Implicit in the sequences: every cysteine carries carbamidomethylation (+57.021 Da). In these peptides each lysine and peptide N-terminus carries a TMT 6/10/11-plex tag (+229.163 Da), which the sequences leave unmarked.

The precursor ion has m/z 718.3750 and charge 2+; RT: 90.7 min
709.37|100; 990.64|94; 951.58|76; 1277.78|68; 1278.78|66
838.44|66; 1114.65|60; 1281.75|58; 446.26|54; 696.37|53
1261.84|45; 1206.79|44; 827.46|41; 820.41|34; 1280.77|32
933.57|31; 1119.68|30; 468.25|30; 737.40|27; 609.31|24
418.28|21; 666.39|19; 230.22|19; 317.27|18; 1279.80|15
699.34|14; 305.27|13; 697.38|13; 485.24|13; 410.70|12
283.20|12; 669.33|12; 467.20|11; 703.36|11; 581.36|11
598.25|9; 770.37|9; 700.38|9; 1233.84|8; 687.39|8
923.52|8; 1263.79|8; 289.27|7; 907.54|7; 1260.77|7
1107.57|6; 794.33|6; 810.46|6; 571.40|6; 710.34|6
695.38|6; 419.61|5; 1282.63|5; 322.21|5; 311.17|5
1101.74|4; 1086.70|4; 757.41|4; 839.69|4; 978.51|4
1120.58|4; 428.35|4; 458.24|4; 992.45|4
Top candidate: SEYGATIYFR, 99%
Modifications: only the fixed ones
Chemical formula: C64[13C]4H99N14[15N]O19
Precursor error: +0.6 ppm
Cleavages seen: 8 of 9
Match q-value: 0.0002
Protein match: Autophagy-related protein 27 (PAPYR_838, A0ABQ8V154)
Species: Paratrimastix pyriformis
Observed mass: 1434.735 Da
Assigned peaks: 709.37 = precursor-H2O++, 990.64 = y8+, 951.58 = b7+, 838.44 = b6+, 1114.65 = b8+, 446.26 = b2+, 827.46 = y7+, 820.41 = b6-H2O+, 933.57 = b7-H2O+, 1119.68 = y9+, 468.25 = y3-NH3+, 737.40 = b5+, 609.31 = b3+, 418.28 = a2+, 666.39 = b4+, 317.27 = b1+, 699.34 = y5+, 305.27 = y2-NH3+, 485.24 = y3+, 467.20 = y3-H2O+, 581.36 = a3+ or y4-NH3+, 598.25 = y4+, 770.37 = y6+, 923.52 = a7+, 289.27 = a1+, 322.21 = y2+, 1101.74 = y9-H2O+, 1086.70 = a8+, 1120.58 = y9+ isotope, 428.35 = b2-H2O+

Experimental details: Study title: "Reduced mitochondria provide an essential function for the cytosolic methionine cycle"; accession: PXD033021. The origin of the sample is Paratrimastix pyriformis. Recorded for this sample: material: cells; tmt channels: differential centrifugation subcellular fractions (LOPIT). Enzyme used for proteolysis: trypsin. MS instrument: Orbitrap Fusion | fragmentation: CID. Fragment m/z values are accurate only to about 0.5.